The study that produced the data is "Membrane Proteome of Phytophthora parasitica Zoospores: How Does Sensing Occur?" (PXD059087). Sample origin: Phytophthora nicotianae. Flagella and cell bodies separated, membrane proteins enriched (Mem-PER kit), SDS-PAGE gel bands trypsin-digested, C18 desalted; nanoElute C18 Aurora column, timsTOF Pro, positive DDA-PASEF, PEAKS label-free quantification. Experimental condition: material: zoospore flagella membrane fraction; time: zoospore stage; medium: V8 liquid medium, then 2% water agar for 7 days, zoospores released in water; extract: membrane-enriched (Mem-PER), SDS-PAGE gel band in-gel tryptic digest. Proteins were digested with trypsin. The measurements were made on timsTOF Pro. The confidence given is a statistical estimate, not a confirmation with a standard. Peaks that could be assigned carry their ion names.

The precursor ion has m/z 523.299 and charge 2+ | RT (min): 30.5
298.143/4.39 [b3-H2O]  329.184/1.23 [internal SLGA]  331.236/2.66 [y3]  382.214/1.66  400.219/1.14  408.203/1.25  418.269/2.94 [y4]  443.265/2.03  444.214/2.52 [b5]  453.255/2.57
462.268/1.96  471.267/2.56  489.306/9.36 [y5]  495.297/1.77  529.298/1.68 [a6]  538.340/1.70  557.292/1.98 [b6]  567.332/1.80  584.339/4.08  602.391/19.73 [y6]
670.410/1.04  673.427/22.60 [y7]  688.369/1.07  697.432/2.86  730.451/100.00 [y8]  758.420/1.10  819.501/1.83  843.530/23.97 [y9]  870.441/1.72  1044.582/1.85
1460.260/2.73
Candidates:
1. DSLGALASAIK - very strong
Matched intensity: 84% | Observed mass: 1044.583 Da